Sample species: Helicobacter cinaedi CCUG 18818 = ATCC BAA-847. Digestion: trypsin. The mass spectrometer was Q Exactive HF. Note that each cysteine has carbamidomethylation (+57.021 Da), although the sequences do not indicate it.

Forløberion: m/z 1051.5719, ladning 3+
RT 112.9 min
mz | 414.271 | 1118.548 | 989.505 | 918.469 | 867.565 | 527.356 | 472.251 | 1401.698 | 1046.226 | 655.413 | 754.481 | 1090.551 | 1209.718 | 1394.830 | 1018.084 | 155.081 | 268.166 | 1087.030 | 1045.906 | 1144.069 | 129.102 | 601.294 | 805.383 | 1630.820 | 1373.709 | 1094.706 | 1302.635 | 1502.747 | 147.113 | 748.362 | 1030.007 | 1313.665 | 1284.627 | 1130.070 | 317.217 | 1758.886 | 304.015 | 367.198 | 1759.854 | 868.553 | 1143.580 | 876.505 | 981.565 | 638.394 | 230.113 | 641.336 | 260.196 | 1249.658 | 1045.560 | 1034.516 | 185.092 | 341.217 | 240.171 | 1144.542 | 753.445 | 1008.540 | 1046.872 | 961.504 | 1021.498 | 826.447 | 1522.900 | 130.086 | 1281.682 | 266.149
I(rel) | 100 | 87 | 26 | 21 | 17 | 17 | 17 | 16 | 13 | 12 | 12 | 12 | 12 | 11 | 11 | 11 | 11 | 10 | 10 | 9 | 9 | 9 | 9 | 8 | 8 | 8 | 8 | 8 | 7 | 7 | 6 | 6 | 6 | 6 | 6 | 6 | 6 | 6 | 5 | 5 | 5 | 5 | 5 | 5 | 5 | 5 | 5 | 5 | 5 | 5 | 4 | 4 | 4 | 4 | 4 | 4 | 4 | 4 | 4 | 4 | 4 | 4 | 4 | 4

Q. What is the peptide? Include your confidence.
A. SRLDEFGLAEPSVTQQGKDNILVQLPGIK
Reliability: 99%

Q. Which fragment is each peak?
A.
y1-18: 129.102
y1-17: 130.086
y1: 147.113
int PG: 155.081
int PS: 185.092
int TQ: 230.113
y2: 260.196
int LPG: 268.166
y3: 317.217
int NIL: 341.217
y4: 414.271
b4: 472.251
y5: 527.356
b5: 601.294
y6: 655.413
b6: 748.362
y14-17(2+): 753.445
y7: 754.481
b7: 805.383
y8: 867.565
y16(2+): 876.505
b8: 918.469
a9: 961.504
b9: 989.505
y19(2+): 1018.084
b19-17(2+): 1021.498
b19(2+): 1030.007
p-18(3+): 1045.560
b20(2+): 1087.030
a10: 1090.551
b10: 1118.548
b21(2+): 1143.580
y11: 1209.718
b23(2+): 1249.658
b12-18: 1284.627
b12: 1302.635
b24(2+): 1313.665
a13: 1373.709
y13: 1394.830
b13: 1401.698
b14: 1502.747
y14: 1522.900
b15: 1630.820